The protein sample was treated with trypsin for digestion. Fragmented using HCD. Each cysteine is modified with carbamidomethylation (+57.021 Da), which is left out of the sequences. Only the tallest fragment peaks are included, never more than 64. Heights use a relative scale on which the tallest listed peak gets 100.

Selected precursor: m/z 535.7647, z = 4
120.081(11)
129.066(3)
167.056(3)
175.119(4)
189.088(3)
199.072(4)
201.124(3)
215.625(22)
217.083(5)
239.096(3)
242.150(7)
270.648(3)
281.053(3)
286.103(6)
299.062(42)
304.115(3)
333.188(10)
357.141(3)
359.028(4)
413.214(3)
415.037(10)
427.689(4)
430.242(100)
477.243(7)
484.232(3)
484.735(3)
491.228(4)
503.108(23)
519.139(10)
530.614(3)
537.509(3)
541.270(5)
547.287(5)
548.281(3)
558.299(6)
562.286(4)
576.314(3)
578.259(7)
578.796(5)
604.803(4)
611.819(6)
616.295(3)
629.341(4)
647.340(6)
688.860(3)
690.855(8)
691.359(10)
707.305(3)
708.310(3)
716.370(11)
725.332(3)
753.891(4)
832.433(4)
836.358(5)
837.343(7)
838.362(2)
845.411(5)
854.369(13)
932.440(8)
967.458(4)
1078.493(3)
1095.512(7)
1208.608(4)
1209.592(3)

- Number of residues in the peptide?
  Length: 19 residues.

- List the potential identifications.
  FTQNSFELQISESAQPGTR
Reliability: 99%

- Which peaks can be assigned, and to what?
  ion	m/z
y_4	430.24
y_4(2+)	215.63
b_7	854.37
y_7	716.37
Imm-F	120.08
y_3	333.19
y_9	932.44
b_9	1095.51
b_7-17	837.34
internal-LQ	242.15
b_5	578.26
y_5	558.30
internal-SES-18	286.10
y_5-17	541.27
y_8	845.41
b_7-18	836.36
internal-SE	217.08
internal-SE-18	199.07
b_10	1208.61
y_6	629.34
b_4	491.23
b_8	967.46
y_1	175.12
internal-IS	201.12
b_6-17	708.31
b_6	725.33
y_5-18(2+)	270.65
internal-SE-28	189.09
y_4-17	413.21
b_6-18	707.31
b_9-17	1078.49
internal-SES	304.12

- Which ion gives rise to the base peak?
  m/z 430.242 is y_4: the last 4 residues (PGTR), charge 1+.

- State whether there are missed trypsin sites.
  Zero missed sites.

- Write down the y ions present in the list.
  y1, y3, y4, y5, y6, y7, y8 and y9.

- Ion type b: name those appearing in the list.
  b4, b5, b6, b7, b8, b9 and b10.